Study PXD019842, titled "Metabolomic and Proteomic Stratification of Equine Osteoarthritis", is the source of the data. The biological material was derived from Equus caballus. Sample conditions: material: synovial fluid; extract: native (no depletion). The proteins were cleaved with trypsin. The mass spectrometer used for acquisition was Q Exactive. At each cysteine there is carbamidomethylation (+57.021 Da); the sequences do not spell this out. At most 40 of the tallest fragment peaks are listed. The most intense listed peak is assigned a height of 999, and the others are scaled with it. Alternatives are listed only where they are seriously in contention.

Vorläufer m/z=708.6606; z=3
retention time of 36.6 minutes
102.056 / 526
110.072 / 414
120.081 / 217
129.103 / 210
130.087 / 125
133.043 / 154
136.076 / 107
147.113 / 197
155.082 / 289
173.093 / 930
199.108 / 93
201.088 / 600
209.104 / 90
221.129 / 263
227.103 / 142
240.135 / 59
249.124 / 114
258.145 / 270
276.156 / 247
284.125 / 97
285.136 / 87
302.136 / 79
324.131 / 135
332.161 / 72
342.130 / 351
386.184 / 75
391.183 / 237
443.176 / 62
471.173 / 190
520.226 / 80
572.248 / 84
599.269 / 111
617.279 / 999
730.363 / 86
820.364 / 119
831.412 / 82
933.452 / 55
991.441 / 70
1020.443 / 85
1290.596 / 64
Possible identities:
1. AETFTFHADICTLPEDEK (confident)
Elemental formula: C93H138N22O33S | Calculated monoisotopic mass: 2122.9517 Da | Intensity explained: 90% | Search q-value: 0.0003 | Protein match: Albumin (ALB, P35747) | Position in protein: 527-544 | Organism: Equus caballus
Assigned peaks: 102.056 [imm. E] | 110.072 [imm. H] | 120.081 [imm. F] | 129.103 [y1-H2O] | 130.087 [y1-NH3] | 133.043 [imm. C(cam)] | 147.113 [y1] | 173.093 [a2] | 199.108 [int(PE-CO)] | 201.088 [b2] | 209.104 [int(HA)] | 221.129 [int(TF-CO)] | 227.103 [int(PE)] | 249.124 [int(TF)] | 258.145 [y2-H2O] | 276.156 [y2] | 284.125 [b3-H2O] | 285.136 [int(FH)] | 302.136 [b3] | 324.131 [int(HAD)] | 342.130 [int(PED)] | 386.184 [int(TFH)] | 391.183 [y3] | 471.173 [int(PEDE)] | 520.226 [y4] | 599.269 [y5-H2O] | 617.279 [y5] | 730.363 [y6] | 831.412 [y7] | 991.441 [y8] | 1020.443 [b9] | 1290.596 [y11]